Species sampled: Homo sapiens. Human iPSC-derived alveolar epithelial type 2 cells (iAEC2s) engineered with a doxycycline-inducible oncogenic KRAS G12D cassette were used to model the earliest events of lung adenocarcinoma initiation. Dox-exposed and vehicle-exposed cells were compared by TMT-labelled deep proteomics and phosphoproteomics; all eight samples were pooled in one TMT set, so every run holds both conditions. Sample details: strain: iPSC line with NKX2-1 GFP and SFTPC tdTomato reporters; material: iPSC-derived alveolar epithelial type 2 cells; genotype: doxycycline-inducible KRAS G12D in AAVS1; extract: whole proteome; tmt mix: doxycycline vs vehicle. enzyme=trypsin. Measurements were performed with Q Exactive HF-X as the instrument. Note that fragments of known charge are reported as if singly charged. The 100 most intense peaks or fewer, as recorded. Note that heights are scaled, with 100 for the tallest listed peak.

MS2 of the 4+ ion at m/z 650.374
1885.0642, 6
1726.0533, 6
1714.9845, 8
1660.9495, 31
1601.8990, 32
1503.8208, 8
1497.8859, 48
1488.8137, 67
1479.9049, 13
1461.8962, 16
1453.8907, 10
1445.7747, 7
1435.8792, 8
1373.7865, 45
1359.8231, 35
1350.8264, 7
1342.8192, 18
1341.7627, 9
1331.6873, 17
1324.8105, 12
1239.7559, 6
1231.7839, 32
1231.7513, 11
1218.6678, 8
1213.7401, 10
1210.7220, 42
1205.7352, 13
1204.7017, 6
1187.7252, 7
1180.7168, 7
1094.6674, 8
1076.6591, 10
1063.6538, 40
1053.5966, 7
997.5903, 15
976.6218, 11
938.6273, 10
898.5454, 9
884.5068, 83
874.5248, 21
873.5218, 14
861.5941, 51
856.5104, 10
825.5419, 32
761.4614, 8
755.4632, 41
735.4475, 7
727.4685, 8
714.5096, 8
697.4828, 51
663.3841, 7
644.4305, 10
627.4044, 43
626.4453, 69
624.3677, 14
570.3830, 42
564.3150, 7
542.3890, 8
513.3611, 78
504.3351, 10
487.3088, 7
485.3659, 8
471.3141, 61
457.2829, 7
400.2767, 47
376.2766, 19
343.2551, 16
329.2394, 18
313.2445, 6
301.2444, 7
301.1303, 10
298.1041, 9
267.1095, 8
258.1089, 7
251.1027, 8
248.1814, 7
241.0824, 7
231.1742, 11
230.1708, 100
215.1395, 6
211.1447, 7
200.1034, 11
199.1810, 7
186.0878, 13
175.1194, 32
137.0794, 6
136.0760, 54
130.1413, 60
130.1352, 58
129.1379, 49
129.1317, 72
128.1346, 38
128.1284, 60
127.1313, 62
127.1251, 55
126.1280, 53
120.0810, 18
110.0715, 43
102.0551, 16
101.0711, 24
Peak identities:
m/z 101.0711: Imm-Q
m/z 102.0551: Imm-E
m/z 120.0810: Imm-F
m/z 126.1280: tag reporter
m/z 127.1251: tag reporter
m/z 127.1313: tag reporter
m/z 128.1284: tag reporter
m/z 128.1346: tag reporter
m/z 129.1317: tag reporter
m/z 129.1379: tag reporter
m/z 130.1352: tag reporter
m/z 130.1413: tag reporter
m/z 136.0760: Imm-Y
m/z 137.0794: Imm-Y+i
m/z 230.1708: whole tag
m/z 231.1742: whole tag+i
m/z 343.2551: b1
m/z 376.2766: y1
m/z 471.3141: b2
m/z 487.3088: y2-NH3
m/z 504.3351: y2
m/z 542.3890: a3
m/z 570.3830: b3
m/z 627.4044: b4
m/z 727.4685: a5
m/z 755.4632: b5
m/z 856.5104: a6
m/z 861.5941: y3
m/z 884.5068: b6
m/z 976.6218: y4
m/z 997.5903: b7
m/z 1063.6538: y5
m/z 1210.7220: y6
m/z 1373.7865: y7
m/z 1488.8137: y8
m/z 1601.8990: y9
m/z 1714.9845: y10
Suggested sequence: [+229.1629]-LQVGQELIDYFSDK[+229.1629]QK[+229.1629]
Confidence in the match: very high
Monoisotopic mass: 2597.4673 Da
Share of listed intensity explained: 59%
Cleavages seen: 15 of 15
Neutral mass: 2597.467 Da
Order not fixed by the main ion series: none